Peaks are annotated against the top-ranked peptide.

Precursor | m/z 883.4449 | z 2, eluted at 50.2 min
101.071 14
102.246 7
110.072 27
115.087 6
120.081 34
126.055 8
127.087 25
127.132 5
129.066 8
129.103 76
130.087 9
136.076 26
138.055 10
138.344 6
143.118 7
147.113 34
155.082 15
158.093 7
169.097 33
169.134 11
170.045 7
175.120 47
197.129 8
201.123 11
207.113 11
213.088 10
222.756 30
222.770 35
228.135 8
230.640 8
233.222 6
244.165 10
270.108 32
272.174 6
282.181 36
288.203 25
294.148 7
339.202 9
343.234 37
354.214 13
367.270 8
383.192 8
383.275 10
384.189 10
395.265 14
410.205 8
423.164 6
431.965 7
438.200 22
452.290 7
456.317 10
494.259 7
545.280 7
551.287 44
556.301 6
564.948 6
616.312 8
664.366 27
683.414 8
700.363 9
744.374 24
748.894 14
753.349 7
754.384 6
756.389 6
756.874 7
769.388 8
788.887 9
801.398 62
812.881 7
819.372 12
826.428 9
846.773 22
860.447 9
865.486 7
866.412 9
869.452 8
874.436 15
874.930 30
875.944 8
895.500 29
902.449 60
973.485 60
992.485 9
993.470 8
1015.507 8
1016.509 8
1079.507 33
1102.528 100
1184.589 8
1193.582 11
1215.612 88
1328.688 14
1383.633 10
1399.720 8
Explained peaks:
mz,ion
175.12,y1
545.28,y7
616.31,y8
744.37,y10
801.40,y11
902.45,y12
973.49,y13
1102.53,y14
1215.61,y15
1328.69,y16
1399.72,y17
700.36,y17^2
748.89,y18^2
155.08,b2
270.11,b3
438.20,b5
551.29,b6
664.37,b7
158.09,y1-NH3
127.09,a2
410.21,a5
874.44,parent-H2O^2
874.93,parent-NH3^2
101.07,GA-CO internal
129.07,GA internal
169.10,PA internal
213.09,PD internal
282.18,PAL internal
395.27,PALL internal
494.26,PDPAL internal
ID: GPDPALLEATGGAAGAGGAGR, very strong
PTMs: none; Formula: C73H120N24O27; Mass error: -0.1 ppm; Backbone bonds with an ion: 13 of 20; Source protein: BTB/POZ domain-containing adapter for CUL3-mediated RhoA degradation protein 1 (KCTD13, Q8WZ19); Protein positions: 274-294; Taxon: Homo sapiens; Stretches of unproven order: G1-P2, G12-A13, G15-G20

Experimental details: The sample under study is from Homo sapiens. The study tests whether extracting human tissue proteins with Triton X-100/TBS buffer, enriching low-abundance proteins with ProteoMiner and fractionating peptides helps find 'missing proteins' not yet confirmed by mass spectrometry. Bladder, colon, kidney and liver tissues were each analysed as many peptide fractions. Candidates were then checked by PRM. Experimental condition: material: kidney tissue; method: LC-MS/MS, Q Exactive HF. The peptides come from proteins digested with trypsin. Fragmentation was carried out by HCD.